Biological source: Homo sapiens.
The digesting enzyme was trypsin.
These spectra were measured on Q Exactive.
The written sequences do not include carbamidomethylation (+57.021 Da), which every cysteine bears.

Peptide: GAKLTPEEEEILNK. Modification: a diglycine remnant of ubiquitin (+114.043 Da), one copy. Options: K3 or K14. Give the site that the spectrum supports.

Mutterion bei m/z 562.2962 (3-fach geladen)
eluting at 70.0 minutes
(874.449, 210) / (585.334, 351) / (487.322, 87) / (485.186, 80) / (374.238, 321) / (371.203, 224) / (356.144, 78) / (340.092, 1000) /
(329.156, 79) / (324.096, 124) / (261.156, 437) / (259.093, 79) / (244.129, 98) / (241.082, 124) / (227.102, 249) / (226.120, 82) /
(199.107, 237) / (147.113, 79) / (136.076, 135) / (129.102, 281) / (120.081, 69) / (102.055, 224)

Take b3 at 371.203, y3 at 374.238 and b5 at 585.334: this evidence fits K3 and not K14. The modification resides on K3; written in full, GAK(gg)LTPEEEEILNK.

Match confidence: almost certain
Matched peaks:
102.055 → Imm-E
129.102 → y1-H2O
147.113 → y1
244.129 → y2-NH3
261.156 → y2
356.144 → internal PEE
371.203 → b3
374.238 → y3
485.186 → internal PEEE
487.322 → y4
585.334 → b5
874.449 → y7